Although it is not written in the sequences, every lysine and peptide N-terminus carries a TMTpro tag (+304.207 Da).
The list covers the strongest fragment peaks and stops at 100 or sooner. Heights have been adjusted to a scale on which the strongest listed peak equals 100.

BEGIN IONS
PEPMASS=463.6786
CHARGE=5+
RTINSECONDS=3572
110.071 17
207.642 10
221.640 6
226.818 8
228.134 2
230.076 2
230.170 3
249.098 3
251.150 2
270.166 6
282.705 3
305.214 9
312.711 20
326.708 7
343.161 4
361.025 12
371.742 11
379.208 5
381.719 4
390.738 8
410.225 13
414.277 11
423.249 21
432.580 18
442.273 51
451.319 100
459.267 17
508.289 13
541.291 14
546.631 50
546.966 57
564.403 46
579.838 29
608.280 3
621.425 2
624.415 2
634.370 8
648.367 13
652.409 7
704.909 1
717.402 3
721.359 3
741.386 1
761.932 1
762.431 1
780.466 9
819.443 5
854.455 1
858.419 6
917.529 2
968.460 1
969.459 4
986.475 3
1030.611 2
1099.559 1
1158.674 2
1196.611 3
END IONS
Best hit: HPLQHIQHLNDILK 99%
Chemical formula: C93[13C]14H174N26[15N]4O26 | Explained intensity: 78% | Cleavages seen: 13 of 13 | Protein: HD-GYP domain-containing protein (Bd1817, Q6MM30) | Location: 293-306 | Species: Bdellovibrio bacteriovorus | Measured neutral mass: 2313.357 Da | Residues whose order the peaks leave open: none
Explained peaks:
451.32	y1 +K
564.40	y2 +L
282.71	y2^2+
442.27	b1 +H
221.64	b1^2+
270.17	b2^2+ +P
652.41	b3 +L
326.71	b3^2+
780.47	b4 +Q
390.74	b4^2+
917.53	b5 +H
459.27	b5^2+
1030.61	b6 +I
1158.67	b7 +Q
579.84	b7^2+
648.37	b8^2+ +H
432.58	b8^3+
704.91	b9^2+ +L
761.93	b10^2+ +N
508.29	b10^3+
819.44	b11^2+ +D
546.63	b11^3+
634.37	y8-NH3^2+
414.28	a1
624.42	a3
228.13	int LN
230.08	int ND
251.15	int HI
343.16	int LND
379.21	int LQH
717.40	int PLQHIQ
110.07	immonium H
305.21	cleaved tag
546.97	b11^3+ isotope
762.43	b10^2+ isotope

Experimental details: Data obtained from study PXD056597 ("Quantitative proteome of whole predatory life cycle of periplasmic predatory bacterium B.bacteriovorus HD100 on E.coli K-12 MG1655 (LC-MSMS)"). Sample species: Bdellovibrio bacteriovorus HD100. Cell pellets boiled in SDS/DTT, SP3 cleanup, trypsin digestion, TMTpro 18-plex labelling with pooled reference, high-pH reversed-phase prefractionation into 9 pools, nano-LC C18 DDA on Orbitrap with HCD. Experimental condition: strain: HD100 and K-12 MG1655; material: cell pellet; genotype: wild type; medium: Ca/HEPES buffer. Proteins were digested with trypsin. Spectra were acquired on Orbitrap Fusion Lumos.